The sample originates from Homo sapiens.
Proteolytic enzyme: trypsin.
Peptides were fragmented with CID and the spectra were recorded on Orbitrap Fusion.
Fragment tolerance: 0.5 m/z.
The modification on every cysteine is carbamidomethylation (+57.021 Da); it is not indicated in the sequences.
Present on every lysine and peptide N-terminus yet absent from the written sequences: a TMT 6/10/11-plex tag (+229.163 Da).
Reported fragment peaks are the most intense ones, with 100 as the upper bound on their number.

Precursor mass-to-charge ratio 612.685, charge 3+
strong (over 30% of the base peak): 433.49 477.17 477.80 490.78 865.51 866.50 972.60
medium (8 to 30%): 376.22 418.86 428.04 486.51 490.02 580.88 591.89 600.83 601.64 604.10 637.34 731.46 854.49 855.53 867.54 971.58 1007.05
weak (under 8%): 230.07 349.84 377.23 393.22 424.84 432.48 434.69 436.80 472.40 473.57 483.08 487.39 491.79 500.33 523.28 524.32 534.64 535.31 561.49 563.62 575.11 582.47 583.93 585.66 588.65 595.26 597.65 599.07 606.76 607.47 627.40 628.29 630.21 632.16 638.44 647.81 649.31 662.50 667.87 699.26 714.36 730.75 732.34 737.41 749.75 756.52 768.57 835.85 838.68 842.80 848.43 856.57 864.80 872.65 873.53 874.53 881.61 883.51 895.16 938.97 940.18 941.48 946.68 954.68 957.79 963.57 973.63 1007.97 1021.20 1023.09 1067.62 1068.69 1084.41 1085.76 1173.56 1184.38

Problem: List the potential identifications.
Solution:
  GIGVAASSVPMNFK: almost certain, 99%

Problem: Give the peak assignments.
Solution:
376.22  y1
523.28  y2
637.34  y3
865.51  y5
433.49  y5 2+
627.40  b5
971.58  b9
486.51  b9 2+
600.83  b11 2+
854.49  b8-H2O
428.04  b8-H2O 2+
477.17  b9-H2O 2+
377.23  y1 isotope
638.44  y3 isotope